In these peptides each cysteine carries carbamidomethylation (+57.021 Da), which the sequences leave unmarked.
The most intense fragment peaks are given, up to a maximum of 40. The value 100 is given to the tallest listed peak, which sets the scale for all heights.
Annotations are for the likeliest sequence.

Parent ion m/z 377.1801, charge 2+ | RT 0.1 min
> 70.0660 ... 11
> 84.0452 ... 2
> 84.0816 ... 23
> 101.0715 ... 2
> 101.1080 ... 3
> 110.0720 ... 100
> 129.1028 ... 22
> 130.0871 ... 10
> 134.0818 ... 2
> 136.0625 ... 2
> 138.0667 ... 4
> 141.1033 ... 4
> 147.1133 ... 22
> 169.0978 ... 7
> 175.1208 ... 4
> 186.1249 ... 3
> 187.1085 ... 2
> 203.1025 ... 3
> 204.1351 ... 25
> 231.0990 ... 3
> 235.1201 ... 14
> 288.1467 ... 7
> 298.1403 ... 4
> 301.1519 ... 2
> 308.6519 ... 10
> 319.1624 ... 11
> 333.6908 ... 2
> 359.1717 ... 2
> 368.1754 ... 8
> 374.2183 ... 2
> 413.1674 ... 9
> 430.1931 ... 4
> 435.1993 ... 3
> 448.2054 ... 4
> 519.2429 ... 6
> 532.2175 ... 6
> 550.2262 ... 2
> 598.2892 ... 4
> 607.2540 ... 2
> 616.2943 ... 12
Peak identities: 110.0720 (imm. H), 84.0816 (imm. K-NH3), 147.1133 (y1), 129.1028 (y1-H2O), 235.1201 (b2), 616.2943 (y6), 70.0660 (imm. P), 308.6519 (y6++), 130.0871 (y1-NH3), 368.1754 (parent-H2O++), 519.2429 (y5), 598.2892 (y6-H2O), 101.1080 (imm. K), 84.0452 (imm. E-H2O), 607.2540 (b6)
Assignment: HPGDAEK (prob. 70%) / HPDADAK (prob. 10%) / other (prob. 20%)
More than one sequence is compatible with the scan.
Measured neutral mass: 752.346 Da

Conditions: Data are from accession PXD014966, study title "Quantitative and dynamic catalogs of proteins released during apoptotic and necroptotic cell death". Sample species: Homo sapiens. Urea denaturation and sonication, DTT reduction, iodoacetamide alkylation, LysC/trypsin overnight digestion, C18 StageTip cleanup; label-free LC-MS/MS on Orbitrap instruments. enzyme=trypsin. Fragmentation technique: HCD.